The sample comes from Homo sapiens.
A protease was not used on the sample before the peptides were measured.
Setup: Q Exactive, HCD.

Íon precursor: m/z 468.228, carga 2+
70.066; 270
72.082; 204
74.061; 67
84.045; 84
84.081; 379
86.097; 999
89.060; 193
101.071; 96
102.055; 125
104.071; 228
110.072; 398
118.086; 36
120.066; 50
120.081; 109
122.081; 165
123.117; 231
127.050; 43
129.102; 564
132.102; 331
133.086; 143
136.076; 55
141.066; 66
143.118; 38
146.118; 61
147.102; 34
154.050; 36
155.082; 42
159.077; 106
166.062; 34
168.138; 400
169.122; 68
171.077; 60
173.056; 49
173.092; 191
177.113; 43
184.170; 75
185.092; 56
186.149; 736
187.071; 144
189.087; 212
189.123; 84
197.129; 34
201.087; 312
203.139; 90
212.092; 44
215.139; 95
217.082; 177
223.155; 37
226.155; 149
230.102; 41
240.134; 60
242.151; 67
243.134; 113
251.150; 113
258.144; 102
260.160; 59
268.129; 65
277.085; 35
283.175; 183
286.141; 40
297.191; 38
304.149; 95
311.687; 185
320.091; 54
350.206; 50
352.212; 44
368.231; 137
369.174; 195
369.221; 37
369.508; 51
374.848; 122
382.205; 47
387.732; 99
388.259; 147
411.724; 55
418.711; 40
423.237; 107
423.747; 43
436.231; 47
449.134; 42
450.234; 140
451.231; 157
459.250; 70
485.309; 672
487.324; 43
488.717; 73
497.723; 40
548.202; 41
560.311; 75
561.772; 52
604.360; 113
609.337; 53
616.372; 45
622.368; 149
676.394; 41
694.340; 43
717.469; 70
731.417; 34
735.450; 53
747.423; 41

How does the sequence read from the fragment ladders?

Since the precursor at m/z 468.228 has charge 2+, its neutral mass is 934.441 Da.

y fragments, read from the C-terminus, starting with one water and one proton (19.018):
y1 132.102: +113.084 = L/I
y2 260.160: +128.058 = Q
y3 388.259: +128.099 = K
y4 487.324: +99.065 = V
y5 616.372: +129.048 = E
Step from the final y ion to the whole peptide (MH+): 319.08 = residues not identified by this step

b series (read from the N-terminus; start 1.007, a proton):
b2 173.056: +172.049 = perhaps D + G (order unknown)
b3 320.091: +147.035 = M(+15.99)
b4 449.134: +129.043 = E
b5 548.202: +99.068 = V
From the last b ion to the whole peptide (MH+, less water): 369.24 = residues not identified by this step

Together the steps give {172.049}M[Oxidation]EVKQL, with each open stretch written as its mass. Any L could be I.

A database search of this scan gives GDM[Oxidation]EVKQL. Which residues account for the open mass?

- GD: calculated 172.048, observed 172.049
Total: 934.443 Da calculated, 934.441 Da from the precursor.

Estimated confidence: confident, 99%
Fragment ions:
72.082 → imm(V)
84.045 → imm(E-H2O)
84.081 → imm(K-NH3)
86.097 → imm(L/I)
101.071 → imm(Q)
102.055 → imm(E)
132.102 → y1
173.056 → b2
242.151 → y2-H2O
243.134 → y2-NH3
260.160 → y2
320.091 → b3
350.206 → y6-CH4SO^2
382.205 → y6^2
388.259 → y3
436.231 → parent-CH4SO^2
449.134 → b4
487.324 → y4
548.202 → b5
616.372 → y5